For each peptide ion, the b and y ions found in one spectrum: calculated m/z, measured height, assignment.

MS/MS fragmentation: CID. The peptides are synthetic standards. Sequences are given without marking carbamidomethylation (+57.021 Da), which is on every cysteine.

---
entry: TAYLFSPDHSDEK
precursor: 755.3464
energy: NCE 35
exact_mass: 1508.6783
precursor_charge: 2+
data:
- [276.155, 11, "y2+"]
- [336.155, 25, "b3+"]
- [365.654, 1, "y6++"]
- [391.182, 2, "y3+"]
- [414.180, 2, "y7++"]
- [449.239, 11, "b4+"]
- [457.696, 2, "y8++"]
- [478.214, 7, "y4+"]
- [531.230, 6, "y9++"]
- [560.259, 1, "b10++"]
- [587.772, 15, "y10++"]
- [596.308, 10, "b5+"]
- [615.273, 16, "y5+"]
- [669.304, 52, "y11++"]
- [682.294, 2, "b12++"]
- [683.340, 7, "b6+"]
- [704.823, 7, "y12++"]
- [730.300, 6, "y6+"]
- [780.393, 1, "b7+"]
- [827.353, 68, "y7+"]
- [895.420, 3, "b8+"]
- [914.385, 100, "y8+"]
- [1032.479, 7, "b9+"]
- [1061.453, 99, "y9+"]
- [1119.510, 3, "b10+"]
- [1174.537, 25, "y10+"]
- [1234.537, 47, "b11+"]
- [1337.601, 6, "y11+"]
- [1363.580, 9, "b12+"]
- [1408.638, 1, "y12+"]

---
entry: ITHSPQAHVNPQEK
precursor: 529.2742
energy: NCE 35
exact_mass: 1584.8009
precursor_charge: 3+
data:
- [147.113, 1, "y1+"]
- [202.611, 1, "y3++"]
- [215.139, 6, "b2+"]
- [251.137, 1, "y4++"]
- [268.645, 1, "b5++"]
- [276.155, 1, "y2+"]
- [308.158, 2, "y5++"]
- [332.674, 1, "b6++"]
- [352.198, 7, "b3+"]
- [357.693, 1, "y6++"]
- [368.193, 1, "b7++"]
- [426.222, 5, "y7++"]
- [436.722, 10, "b8++"]
- [439.230, 6, "b4+"]
- [461.741, 3, "y8++"]
- [486.257, 9, "b9++"]
- [501.267, 8, "y4+"]
- [543.278, 4, "b10++"]
- [574.296, 38, "y10++"]
- [615.310, 15, "y5+"]
- [617.812, 55, "y11++"]
- [655.834, 2, "b12++"]
- [664.341, 3, "b6+"]
- [686.342, 100, "y12++"]
- [714.378, 12, "y6+"]
- [720.355, 11, "b13++"]
- [735.378, 2, "b7+"]
- [736.866, 15, "y13++"]
- [851.437, 3, "y7+"]
- [872.437, 1, "b8+"]
- [922.474, 1, "y8+"]
- [971.506, 1, "b9+"]
- [1050.533, 1, "y9+"]
- [1085.549, 1, "b10+"]
- [1147.585, 3, "y10+"]
- [1234.617, 1, "y11+"]

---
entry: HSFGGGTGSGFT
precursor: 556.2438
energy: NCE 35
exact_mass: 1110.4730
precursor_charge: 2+
data:
- [225.098, 2, "b2+"]
- [267.134, 6, "y2+"]
- [324.155, 3, "y3+"]
- [351.154, 1, "b8++"]
- [372.167, 3, "b3+"]
- [411.187, 4, "y4+"]
- [423.180, 4, "b10++"]
- [429.188, 3, "b4+"]
- [468.209, 9, "y5+"]
- [486.210, 3, "b5+"]
- [496.715, 100, "b11++"]
- [543.231, 5, "b6+"]
- [569.257, 2, "y6+"]
- [626.278, 3, "y7+"]
- [644.279, 8, "b7+"]
- [683.299, 3, "y8+"]
- [701.300, 7, "b8+"]
- [740.321, 3, "y9+"]
- [788.332, 13, "b9+"]
- [845.354, 26, "b10+"]
- [887.389, 1, "y10+"]
- [974.421, 1, "y11+"]
- [992.422, 27, "b11+"]

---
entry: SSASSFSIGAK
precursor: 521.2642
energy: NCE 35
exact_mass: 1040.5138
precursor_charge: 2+
data:
- [147.113, 1, "y1+"]
- [175.071, 9, "b2+"]
- [218.150, 3, "y2+"]
- [238.147, 1, "y5++"]
- [246.108, 9, "b3+"]
- [275.171, 13, "y3+"]
- [333.140, 13, "b4+"]
- [355.198, 1, "y7++"]
- [388.255, 7, "y4+"]
- [398.714, 1, "y8++"]
- [420.173, 7, "b5+"]
- [434.232, 10, "y9++"]
- [475.287, 22, "y5+"]
- [477.748, 4, "y10++"]
- [567.241, 4, "b6+"]
- [622.356, 39, "y6+"]
- [654.273, 2, "b7+"]
- [709.388, 50, "y7+"]
- [767.357, 4, "b8+"]
- [796.420, 100, "y8+"]
- [824.378, 2, "b9+"]
- [867.457, 43, "y9+"]
- [895.416, 5, "b10+"]
- [954.489, 1, "y10+"]

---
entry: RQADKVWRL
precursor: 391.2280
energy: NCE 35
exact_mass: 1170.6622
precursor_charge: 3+
data:
- [132.102, 1, "y1+"]
- [178.606, 1, "b3++"]
- [236.119, 1, "b4++"]
- [237.645, 1, "y3++"]
- [285.167, 6, "b2+"]
- [287.179, 31, "y4++"]
- [288.203, 8, "y2+"]
- [300.167, 1, "b5++"]
- [349.701, 43, "b6++"]
- [351.227, 24, "y5++"]
- [356.204, 12, "b3+"]
- [408.740, 1, "y6++"]
- [442.741, 2, "b7++"]
- [444.259, 1, "y7++"]
- [471.231, 52, "b4+"]
- [474.282, 100, "y3+"]
- [508.288, 1, "y8++"]
- [520.791, 2, "b8++"]
- [573.351, 41, "y4+"]
- [599.326, 34, "b5+"]
- [698.394, 1, "b6+"]
- [701.446, 1, "y5+"]
- [816.473, 1, "y6+"]
- [884.474, 1, "b7+"]
- [887.510, 1, "y7+"]
- [1015.568, 1, "y8+"]

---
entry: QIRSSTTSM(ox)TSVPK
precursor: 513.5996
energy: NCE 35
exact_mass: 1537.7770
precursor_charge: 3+
data:
- [147.113, 1, "y1+"]
- [242.150, 3, "b2+"]
- [243.145, 1, "b4++"]
- [244.166, 100, "y2+"]
- [266.160, 1, "y5++"]
- [286.661, 1, "b5++"]
- [337.185, 7, "b6++"]
- [339.678, 8, "y6++"]
- [343.234, 12, "y3+"]
- [383.194, 41, "y7++"]
- [387.709, 18, "b7++"]
- [398.251, 3, "b3+"]
- [430.266, 17, "y4+"]
- [431.225, 12, "b8++"]
- [433.718, 33, "y8++"]
- [484.242, 10, "y9++"]
- [485.283, 6, "b4+"]
- [504.743, 44, "b9++"]
- [527.758, 2, "y10++"]
- [531.314, 33, "y5+"]
- [555.266, 18, "b10++"]
- [572.315, 18, "b5+"]
- [598.782, 15, "b11++"]
- [648.317, 69, "b12++"]
- [649.324, 31, "y12++"]
- [673.363, 18, "b6+"]
- [678.349, 39, "y6+"]
- [696.843, 11, "b13++"]
- [705.867, 8, "y13++"]
- [765.381, 41, "y7+"]
- [774.410, 16, "b7+"]
- [861.442, 4, "b8+"]
- [866.429, 10, "y8+"]
- [967.477, 1, "y9+"]
- [1008.478, 1, "b9+"]
- [1054.509, 1, "y10+"]
- [1141.541, 1, "y11+"]

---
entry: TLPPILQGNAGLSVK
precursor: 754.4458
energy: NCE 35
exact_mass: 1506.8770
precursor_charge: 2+
data:
- [215.139, 1, "b2+"]
- [246.181, 1, "y2+"]
- [312.192, 1, "b3+"]
- [333.213, 1, "y3+"]
- [344.703, 1, "y7++"]
- [409.245, 1, "b4+"]
- [437.243, 1, "y9++"]
- [446.297, 1, "y4+"]
- [493.785, 1, "y10++"]
- [503.319, 1, "y5+"]
- [522.329, 1, "b5+"]
- [550.327, 1, "y11++"]
- [574.356, 1, "y6+"]
- [598.854, 1, "y12++"]
- [635.413, 1, "b6+"]
- [647.380, 100, "y13++"]
- [688.399, 1, "y7+"]
- [703.922, 1, "y14++"]
- [745.420, 1, "y8+"]
- [763.471, 1, "b7+"]
- [820.493, 1, "b8+"]
- [873.479, 1, "y9+"]
- [934.536, 1, "b9+"]
- [986.563, 1, "y10+"]
- [1005.573, 1, "b10+"]
- [1062.594, 1, "b11+"]
- [1099.647, 1, "y11+"]
- [1175.678, 1, "b12+"]
- [1196.700, 1, "y12+"]
- [1262.710, 1, "b13+"]
- [1293.753, 1, "y13+"]
- [1361.779, 1, "b14+"]

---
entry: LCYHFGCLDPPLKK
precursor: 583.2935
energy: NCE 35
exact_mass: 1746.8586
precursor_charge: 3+
data:
- [243.176, 3, "y4++"]
- [274.122, 14, "b2+"]
- [275.208, 4, "y2+"]
- [287.626, 1, "b4++"]
- [291.702, 74, "y5++"]
- [349.216, 1, "y6++"]
- [361.160, 1, "b5++"]
- [388.292, 3, "y3+"]
- [405.758, 1, "y7++"]
- [437.185, 10, "b3+"]
- [469.686, 9, "b7++"]
- [485.345, 20, "y4+"]
- [514.284, 4, "y9++"]
- [526.228, 8, "b8++"]
- [574.244, 32, "b4+"]
- [632.268, 1, "b10++"]
- [656.348, 14, "y11++"]
- [680.794, 2, "b11++"]
- [697.424, 14, "y6+"]
- [721.313, 5, "b5+"]
- [737.879, 100, "y12++"]
- [778.334, 5, "b6+"]
- [801.384, 5, "b13++"]
- [810.508, 12, "y7+"]
- [817.895, 31, "y13++"]
- [938.365, 13, "b7+"]
- [970.539, 1, "y8+"]
- [1027.560, 1, "y9+"]
- [1051.449, 4, "b8+"]
- [1166.476, 42, "b9+"]
- [1174.629, 1, "y10+"]
- [1263.529, 1, "b10+"]
- [1473.665, 1, "b12+"]
- [1474.751, 1, "y12+"]

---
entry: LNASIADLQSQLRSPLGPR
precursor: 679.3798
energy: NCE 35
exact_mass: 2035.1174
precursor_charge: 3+
data:
- [228.134, 8, "b2+"]
- [270.169, 1, "y5++"]
- [272.172, 1, "y2+"]
- [299.171, 6, "b3+"]
- [329.193, 1, "y3+"]
- [386.203, 4, "b4+"]
- [391.735, 1, "y7++"]
- [442.277, 1, "y4+"]
- [448.277, 1, "y8++"]
- [499.287, 7, "b5+"]
- [512.307, 3, "y9++"]
- [539.330, 2, "y5+"]
- [555.823, 8, "y10++"]
- [570.325, 2, "b6+"]
- [619.852, 8, "y11++"]
- [626.362, 5, "y6+"]
- [685.352, 1, "b7+"]
- [705.889, 2, "b13++"]
- [733.907, 28, "y13++"]
- [749.405, 1, "b14++"]
- [769.426, 100, "y14++"]
- [782.463, 1, "y7+"]
- [798.436, 2, "b8+"]
- [825.968, 43, "y15++"]
- [854.473, 1, "b16++"]
- [869.484, 52, "y16++"]
- [905.003, 87, "y17++"]
- [926.494, 2, "b9+"]
- [962.024, 12, "y18++"]
- [1013.526, 1, "b10+"]
- [1023.606, 1, "y9+"]
- [1141.585, 1, "b11+"]
- [1238.696, 1, "y11+"]
- [1254.669, 1, "b12+"]

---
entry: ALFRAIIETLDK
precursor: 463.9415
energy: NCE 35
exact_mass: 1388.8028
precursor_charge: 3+
data:
- [147.113, 3, "y1+"]
- [185.128, 38, "b2+"]
- [188.116, 1, "y3++"]
- [238.639, 2, "y4++"]
- [244.653, 2, "b4++"]
- [262.140, 9, "y2+"]
- [280.171, 4, "b5++"]
- [303.161, 5, "y5++"]
- [332.197, 1, "b3+"]
- [336.713, 69, "b6++"]
- [359.703, 54, "y6++"]
- [375.224, 11, "y3+"]
- [393.255, 31, "b7++"]
- [416.245, 4, "y7++"]
- [451.763, 1, "y8++"]
- [476.271, 38, "y4+"]
- [488.298, 9, "b4+"]
- [529.814, 7, "y9++"]
- [559.335, 14, "b5+"]
- [564.842, 2, "b10++"]
- [605.314, 100, "y5+"]
- [622.356, 4, "b11++"]
- [659.890, 14, "y11++"]
- [672.419, 71, "b6+"]
- [718.398, 96, "y6+"]
- [785.503, 14, "b7+"]
- [831.482, 1, "y7+"]
- [902.519, 1, "y8+"]
- [914.546, 2, "b8+"]
- [1015.594, 1, "b9+"]

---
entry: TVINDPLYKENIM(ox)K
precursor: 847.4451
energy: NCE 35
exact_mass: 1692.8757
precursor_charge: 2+
data:
- [294.148, 8, "y2+"]
- [314.207, 8, "b3+"]
- [407.232, 4, "y3+"]
- [428.250, 4, "b4+"]
- [471.242, 1, "y7++"]
- [521.275, 9, "y4+"]
- [527.784, 1, "y8++"]
- [543.277, 28, "b5+"]
- [576.310, 21, "y9++"]
- [587.311, 2, "b10++"]
- [633.824, 4, "y10++"]
- [640.330, 2, "b6+"]
- [644.333, 4, "b11++"]
- [650.318, 14, "y5+"]
- [690.845, 18, "y11++"]
- [747.387, 48, "y12++"]
- [753.414, 5, "b7+"]
- [778.413, 18, "y6+"]
- [796.921, 3, "y13++"]
- [916.477, 12, "b8+"]
- [941.476, 10, "y7+"]
- [1044.572, 2, "b9+"]
- [1054.560, 4, "y8+"]
- [1151.613, 100, "y9+"]
- [1173.615, 11, "b10+"]
- [1266.640, 11, "y10+"]
- [1287.658, 5, "b11+"]
- [1380.683, 12, "y11+"]
- [1400.742, 16, "b12+"]
- [1493.767, 4, "y12+"]
- [1547.777, 2, "b13+"]

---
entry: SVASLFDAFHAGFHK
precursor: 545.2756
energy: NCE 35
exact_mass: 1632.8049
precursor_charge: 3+
data:
- [187.108, 5, "b2+"]
- [216.124, 1, "y3++"]
- [258.145, 1, "b3+"]
- [280.153, 1, "y5++"]
- [284.172, 1, "y2+"]
- [345.177, 1, "b4+"]
- [422.217, 1, "y7++"]
- [431.240, 1, "y3+"]
- [457.735, 1, "y8++"]
- [458.261, 1, "b5+"]
- [488.262, 1, "y4+"]
- [515.249, 1, "y9++"]
- [559.299, 1, "y5+"]
- [573.783, 1, "b11++"]
- [588.783, 6, "y10++"]
- [602.293, 1, "b12++"]
- [605.329, 1, "b6+"]
- [645.325, 5, "y11++"]
- [688.841, 8, "y12++"]
- [696.358, 1, "y6+"]
- [720.356, 1, "b7+"]
- [724.359, 100, "y13++"]
- [744.357, 1, "b14++"]
- [791.393, 1, "b8+"]
- [843.426, 1, "y7+"]
- [914.463, 1, "y8+"]
- [938.462, 1, "b9+"]
- [1029.490, 1, "y9+"]